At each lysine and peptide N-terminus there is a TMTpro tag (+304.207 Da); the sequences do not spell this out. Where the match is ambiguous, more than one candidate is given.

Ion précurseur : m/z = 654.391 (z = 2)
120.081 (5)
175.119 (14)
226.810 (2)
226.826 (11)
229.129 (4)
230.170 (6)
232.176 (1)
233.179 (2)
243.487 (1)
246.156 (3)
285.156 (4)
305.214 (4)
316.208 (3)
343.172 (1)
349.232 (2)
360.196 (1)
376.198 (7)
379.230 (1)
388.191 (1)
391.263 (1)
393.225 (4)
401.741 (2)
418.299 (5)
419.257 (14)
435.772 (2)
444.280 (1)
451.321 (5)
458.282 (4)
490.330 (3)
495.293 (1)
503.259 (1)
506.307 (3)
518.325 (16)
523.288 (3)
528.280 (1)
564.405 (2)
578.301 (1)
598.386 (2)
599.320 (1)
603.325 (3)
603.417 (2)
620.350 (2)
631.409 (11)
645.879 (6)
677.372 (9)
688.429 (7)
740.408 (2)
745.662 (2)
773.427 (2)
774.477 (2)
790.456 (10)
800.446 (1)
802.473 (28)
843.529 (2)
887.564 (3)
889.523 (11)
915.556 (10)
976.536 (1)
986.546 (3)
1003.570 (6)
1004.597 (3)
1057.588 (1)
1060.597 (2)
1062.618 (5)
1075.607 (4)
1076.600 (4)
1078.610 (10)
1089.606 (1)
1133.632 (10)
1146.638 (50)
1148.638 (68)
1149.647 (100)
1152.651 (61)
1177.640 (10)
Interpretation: NVIGNIFAR
Match confidence: 99%
Runners-up: none
Mods: only the fixed ones
Chemical formula: C53[13C]7H99N15[15N]2O15
Calculated monoisotopic mass: 1306.7682 Da
Share of listed intensity explained: 32%
Bonds covered: 8 of 8
Observed mass: 1306.767 Da
Order taken from the database: none
Fragment ions:
immonium F: 120.081
y1: 175.119
y2-NH3: 229.129
y2: 246.156
internal-IGN: 285.156
intact tag: 305.214
y3-NH3: 376.198
a1: 391.263
y3: 393.225
b1: 419.257
a2: 490.330
y4: 506.307
b2: 518.325
y5-NH3: 603.325
a3: 603.417
y5: 620.350
b3: 631.409
prec-NH3^2: 645.879
y6: 677.372
b4: 688.429
y7-NH3: 773.427
a5: 774.477
y7: 790.456
b5: 802.473
a6: 887.564
y8: 889.523
b6: 915.556
b7: 1062.618

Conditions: Digest: trypsin. Spectra were acquired on Orbitrap Fusion Lumos.